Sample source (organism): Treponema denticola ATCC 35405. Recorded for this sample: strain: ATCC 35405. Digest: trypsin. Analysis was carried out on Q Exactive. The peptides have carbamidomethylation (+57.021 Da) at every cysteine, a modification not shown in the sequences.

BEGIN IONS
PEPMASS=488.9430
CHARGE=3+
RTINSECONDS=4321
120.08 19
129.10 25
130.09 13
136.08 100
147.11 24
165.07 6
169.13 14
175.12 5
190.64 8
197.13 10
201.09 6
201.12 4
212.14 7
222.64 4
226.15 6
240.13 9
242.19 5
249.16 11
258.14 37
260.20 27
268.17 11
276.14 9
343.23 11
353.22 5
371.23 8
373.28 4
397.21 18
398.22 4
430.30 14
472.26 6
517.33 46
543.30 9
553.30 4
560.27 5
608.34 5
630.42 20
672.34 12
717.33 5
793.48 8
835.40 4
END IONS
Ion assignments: y1+ +K at 147.11 | y2+ +L at 260.20 | y3+ +L at 373.28 | y4+ +G at 430.30 | y5+ +S at 517.33 | y6+ +L at 630.42 | y7+ +Y at 793.48 | b2+ +M[Oxidation]K at 276.14 | b4+ +PV at 472.26 | b5+ +A at 543.30 | b6+ +E at 672.34 | b7+ +Y at 835.40 | y1-H2O+ at 129.10 | y1-NH3+ at 130.09 | y2-H2O+ at 242.19 | b2-CH4SO+ at 212.14 | b6-CH4SO+ at 608.34 | int PV-CO at 169.13 | int PV at 197.13 | int AE at 201.09 | int LS at 201.12 | int KP at 226.15 | int LSG-H2O at 240.13 | int LSG at 258.14 | int PVA at 268.17 | int LSGL at 371.23 | int PVAE at 397.21 | int PVAEY at 560.27 | imm(Y) at 136.08
Sequence: M[Oxidation]KPVAEYLSGLLK
Chance of being right: 99%
Chemical formula: C67H113N15O19S; Theoretical neutral mass: 1463.8058 Da; Mass error: +0.9 ppm; Matched intensity: 85%; Bonds covered: 10 of 12; From protein: Phosphoglycerate kinase (pgk, P62421); Species: Treponema denticola; Measured neutral mass: 1463.807 Da; Order not fixed by the main ion series: M1-K2, P3-V4